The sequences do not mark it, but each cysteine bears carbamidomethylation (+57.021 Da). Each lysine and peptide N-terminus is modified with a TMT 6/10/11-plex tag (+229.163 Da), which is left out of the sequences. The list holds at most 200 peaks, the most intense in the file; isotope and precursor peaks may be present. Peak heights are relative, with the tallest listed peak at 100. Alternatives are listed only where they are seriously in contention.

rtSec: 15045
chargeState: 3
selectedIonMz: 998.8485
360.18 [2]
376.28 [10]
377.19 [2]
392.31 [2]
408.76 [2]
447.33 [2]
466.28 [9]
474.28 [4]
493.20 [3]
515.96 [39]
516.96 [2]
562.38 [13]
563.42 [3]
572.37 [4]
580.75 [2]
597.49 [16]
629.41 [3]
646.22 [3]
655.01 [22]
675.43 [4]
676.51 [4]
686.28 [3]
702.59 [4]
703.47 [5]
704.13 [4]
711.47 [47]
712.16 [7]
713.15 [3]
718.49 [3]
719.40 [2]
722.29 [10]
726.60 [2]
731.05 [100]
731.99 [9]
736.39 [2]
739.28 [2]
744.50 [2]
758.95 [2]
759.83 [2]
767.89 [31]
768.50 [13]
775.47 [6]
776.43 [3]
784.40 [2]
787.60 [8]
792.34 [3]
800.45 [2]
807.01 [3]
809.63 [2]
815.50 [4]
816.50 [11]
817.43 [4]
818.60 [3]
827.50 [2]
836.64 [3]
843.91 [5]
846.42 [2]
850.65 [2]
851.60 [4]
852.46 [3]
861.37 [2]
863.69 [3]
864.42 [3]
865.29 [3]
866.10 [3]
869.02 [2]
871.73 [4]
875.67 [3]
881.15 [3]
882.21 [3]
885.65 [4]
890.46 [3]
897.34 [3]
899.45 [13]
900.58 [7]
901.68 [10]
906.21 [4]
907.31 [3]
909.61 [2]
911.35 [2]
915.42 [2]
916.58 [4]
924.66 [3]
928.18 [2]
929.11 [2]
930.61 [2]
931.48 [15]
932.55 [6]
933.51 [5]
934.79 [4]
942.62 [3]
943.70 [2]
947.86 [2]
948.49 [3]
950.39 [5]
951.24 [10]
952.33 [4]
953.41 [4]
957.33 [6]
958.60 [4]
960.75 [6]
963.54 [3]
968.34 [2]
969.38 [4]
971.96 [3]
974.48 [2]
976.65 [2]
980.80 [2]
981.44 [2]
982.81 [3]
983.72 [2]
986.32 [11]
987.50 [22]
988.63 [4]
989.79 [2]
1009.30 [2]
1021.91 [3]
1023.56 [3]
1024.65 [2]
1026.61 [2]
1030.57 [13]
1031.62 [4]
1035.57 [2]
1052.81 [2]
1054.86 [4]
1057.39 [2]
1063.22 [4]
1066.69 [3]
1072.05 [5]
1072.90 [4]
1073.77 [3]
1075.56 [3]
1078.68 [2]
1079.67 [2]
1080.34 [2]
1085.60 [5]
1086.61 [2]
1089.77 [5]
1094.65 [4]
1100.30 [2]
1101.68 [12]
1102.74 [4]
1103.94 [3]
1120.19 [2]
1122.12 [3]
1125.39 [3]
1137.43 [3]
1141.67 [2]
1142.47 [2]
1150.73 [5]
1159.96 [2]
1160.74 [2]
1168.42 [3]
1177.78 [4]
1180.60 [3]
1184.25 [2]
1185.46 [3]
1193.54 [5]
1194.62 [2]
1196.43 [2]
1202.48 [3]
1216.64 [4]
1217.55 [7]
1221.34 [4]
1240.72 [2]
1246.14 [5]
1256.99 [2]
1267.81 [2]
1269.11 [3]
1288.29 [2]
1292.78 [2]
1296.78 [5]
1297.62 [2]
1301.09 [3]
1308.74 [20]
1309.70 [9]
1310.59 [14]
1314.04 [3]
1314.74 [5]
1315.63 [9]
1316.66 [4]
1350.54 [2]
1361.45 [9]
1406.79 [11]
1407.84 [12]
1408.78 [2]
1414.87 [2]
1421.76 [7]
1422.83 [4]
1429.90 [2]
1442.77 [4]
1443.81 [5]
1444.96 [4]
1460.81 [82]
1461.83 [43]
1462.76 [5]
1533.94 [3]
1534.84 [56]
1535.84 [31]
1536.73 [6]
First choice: DVQMLDVYDLIPFDNPDGGVWK 99%
Modifications: only the fixed ones
Elemental formula: C132[13C]8H210N28[15N]2O40S
Calculated mass: 2993.5250 Da
Error: -0.5 ppm
Cleavages seen: 16 of 21
From protein: Alpha-mannosidase 2 (Man2a1, P28494)
Position in protein: 127-148
Order not fixed by the main ion series: D1-Q3, P12-F13, P16-D17, G19-V20
Peak labels:
731.05 y11^2
1460.81 y11
1534.84 b11
711.47 b10^2
1461.83 y11 M+1
515.96 b7^2
767.89 b11^2
1535.84 b11 M+1
655.01 b9^2
987.50 y7
1308.74 b9
597.49 b8^2
931.48 b6
1310.59 b21^2
562.38 y2
1030.57 b7
1101.68 y8
816.50 b5
901.68 y14^2
376.28 y1
466.28 b6^2
1309.70 b9 M+1
1421.76 b10
775.47 y5
932.55 b6 M+1
703.47 b4
1031.62 b7 M+1
1216.64 y9
1102.74 y8 M+1
572.37 b3
988.63 y7 M+1
1422.83 b10 M+1
817.43 b5 M+1
718.49 y4
563.42 y2 M+1
776.43 y5 M+1
377.19 y1 M+1

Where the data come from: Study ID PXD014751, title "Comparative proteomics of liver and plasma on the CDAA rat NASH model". Sample species: Rattus norvegicus. Sample details: strain: Han Wistar (RjHan:WI); time: 12 weeks on diet; diet: CDAA and CSAA animals mixed in one TMT plex. Enzyme: trypsin. Peptides were fragmented with CID and the spectra were recorded on Orbitrap Fusion Lumos. Fragment tolerance: 0.5 m/z.